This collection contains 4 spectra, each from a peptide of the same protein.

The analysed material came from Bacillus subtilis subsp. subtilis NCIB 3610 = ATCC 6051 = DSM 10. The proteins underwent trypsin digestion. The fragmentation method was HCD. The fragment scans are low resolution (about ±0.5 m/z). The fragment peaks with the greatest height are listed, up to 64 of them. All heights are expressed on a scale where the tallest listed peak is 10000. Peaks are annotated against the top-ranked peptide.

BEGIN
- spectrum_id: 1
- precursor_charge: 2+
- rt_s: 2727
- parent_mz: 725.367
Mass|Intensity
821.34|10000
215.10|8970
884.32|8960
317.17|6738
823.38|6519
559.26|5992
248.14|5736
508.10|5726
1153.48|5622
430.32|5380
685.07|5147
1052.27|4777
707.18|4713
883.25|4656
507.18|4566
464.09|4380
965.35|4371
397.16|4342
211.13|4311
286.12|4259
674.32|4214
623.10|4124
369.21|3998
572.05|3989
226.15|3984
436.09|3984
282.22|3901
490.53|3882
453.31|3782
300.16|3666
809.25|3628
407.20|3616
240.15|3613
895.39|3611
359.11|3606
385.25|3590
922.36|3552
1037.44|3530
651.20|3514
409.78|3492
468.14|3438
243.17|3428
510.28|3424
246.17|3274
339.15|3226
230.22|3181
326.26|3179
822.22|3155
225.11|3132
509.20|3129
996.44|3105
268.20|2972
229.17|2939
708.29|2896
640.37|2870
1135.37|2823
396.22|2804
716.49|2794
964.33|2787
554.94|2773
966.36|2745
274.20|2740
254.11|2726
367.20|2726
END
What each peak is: y4 508.10; y5 623.10; y7 823.38; y8 922.36; y9 1037.44; b2 243.17; b3 300.16; b2-H2O 225.11; a2 215.10; precursor-H2O^2 716.49
Rank 1: EIGLDVVTDGEFR
Estimated confidence: 0.99

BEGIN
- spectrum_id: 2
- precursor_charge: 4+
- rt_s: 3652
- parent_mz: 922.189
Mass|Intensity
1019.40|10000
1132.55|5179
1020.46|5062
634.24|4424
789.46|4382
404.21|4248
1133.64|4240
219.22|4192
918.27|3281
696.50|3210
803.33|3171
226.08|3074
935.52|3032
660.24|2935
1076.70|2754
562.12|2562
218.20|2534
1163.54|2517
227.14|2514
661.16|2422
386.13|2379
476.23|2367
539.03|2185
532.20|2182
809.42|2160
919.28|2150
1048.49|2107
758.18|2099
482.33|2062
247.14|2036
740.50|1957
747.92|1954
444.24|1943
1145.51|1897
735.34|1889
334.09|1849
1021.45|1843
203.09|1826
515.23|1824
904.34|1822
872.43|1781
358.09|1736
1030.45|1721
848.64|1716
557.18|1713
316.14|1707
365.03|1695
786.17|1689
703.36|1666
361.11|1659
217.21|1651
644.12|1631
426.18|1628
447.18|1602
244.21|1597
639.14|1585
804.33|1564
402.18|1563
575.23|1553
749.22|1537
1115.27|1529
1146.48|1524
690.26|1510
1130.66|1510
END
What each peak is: y2 218.20; y3 404.21; y4 532.20; y5 660.24; y6 789.46; y7 918.27; y8 1019.40; y9 1132.55; b2 247.14; b3 334.09; b4 447.18; b5 562.12; b6 690.26; b7 803.33; b10 1163.54; y4-NH3 515.23; b3-H2O 316.14; b10-H2O 1145.51; a2 219.22; b7 isotope 804.33; y7 isotope 919.28; y8 isotope 1020.46; y9 isotope 1133.64; b10-H2O isotope 1146.48
Rank 1: FVSLDQLC[+57.0215]LSPQC[+57.0215]GFASTEEGNLLTEEQQWAK
Estimated confidence: 0.99

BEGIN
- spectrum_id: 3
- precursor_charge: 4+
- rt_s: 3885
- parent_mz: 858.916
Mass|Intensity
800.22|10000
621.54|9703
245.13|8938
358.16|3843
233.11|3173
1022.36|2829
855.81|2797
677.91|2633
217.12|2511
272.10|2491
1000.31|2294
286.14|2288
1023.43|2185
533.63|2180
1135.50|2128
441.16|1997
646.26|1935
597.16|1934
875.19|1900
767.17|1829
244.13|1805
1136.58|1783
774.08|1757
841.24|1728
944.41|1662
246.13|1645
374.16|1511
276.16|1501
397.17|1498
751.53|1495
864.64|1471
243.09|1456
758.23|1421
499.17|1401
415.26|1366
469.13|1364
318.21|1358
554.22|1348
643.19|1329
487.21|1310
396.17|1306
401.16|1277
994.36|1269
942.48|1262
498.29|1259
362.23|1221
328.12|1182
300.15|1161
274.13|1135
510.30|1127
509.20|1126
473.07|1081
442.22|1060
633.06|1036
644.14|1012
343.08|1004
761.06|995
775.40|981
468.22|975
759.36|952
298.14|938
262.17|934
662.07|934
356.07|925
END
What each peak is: y3 362.23; y4 499.17; y5 646.26; y8 944.41; y11^2 621.54; y12^2 677.91; y13^2 751.53; y14^2 800.22; y15^2 864.64; y17^2 942.48; b2 274.13; b4 597.16; b6 875.19; b7 1022.36; b8 1135.50; b12^2 775.40; a7 994.36; b7 isotope 1023.43; b8 isotope 1136.58
Rank 1: SWWHYDFLEGLDGVEPFIPAEGIQFHNTK
Estimated confidence: 0.99

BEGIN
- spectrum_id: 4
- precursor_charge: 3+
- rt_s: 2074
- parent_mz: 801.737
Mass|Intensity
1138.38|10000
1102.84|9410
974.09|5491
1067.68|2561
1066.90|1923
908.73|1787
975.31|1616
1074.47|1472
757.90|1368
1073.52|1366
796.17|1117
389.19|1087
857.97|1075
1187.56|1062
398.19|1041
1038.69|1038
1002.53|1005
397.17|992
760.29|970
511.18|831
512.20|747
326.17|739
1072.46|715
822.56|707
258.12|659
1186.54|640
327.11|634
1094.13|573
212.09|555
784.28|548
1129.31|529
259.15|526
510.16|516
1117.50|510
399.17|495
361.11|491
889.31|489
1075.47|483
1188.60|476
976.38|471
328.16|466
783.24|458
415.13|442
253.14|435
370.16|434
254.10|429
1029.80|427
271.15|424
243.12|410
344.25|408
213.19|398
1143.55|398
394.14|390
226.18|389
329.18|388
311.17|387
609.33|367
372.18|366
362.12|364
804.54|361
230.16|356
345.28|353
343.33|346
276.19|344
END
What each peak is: y2 276.19; y3 389.19; y8 1002.53; y9 1117.50; y14^2 857.97; y15^2 908.73; y16^2 974.09; y17^2 1038.69; y18^2 1066.90; y19^2 1102.84; y20^2 1138.38; b3 271.15; y2-H2O 258.12; b3-H2O 253.14; b4-NH3 311.17; a3 243.12; y12^2 or b14^2 757.90; y6 or b8 760.29
Rank 1: KAAGEMTAEQLRDIENQEITR
Estimated confidence: 0.99

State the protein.
Uncharacterized protein YxjH (yxjH, P42319).

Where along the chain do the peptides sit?
KAAGEMTAEQLRDIENQEITR (41-61), EIGLDVVTDGEFR (68-80), SWWHYDFLEGLDGVEPFIPAEGIQFHNTK (82-110), FVSLDQLCLSPQCGFASTEEGNLLTEEQQWAK (333-364).

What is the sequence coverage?
95 out of 377 residues (25%).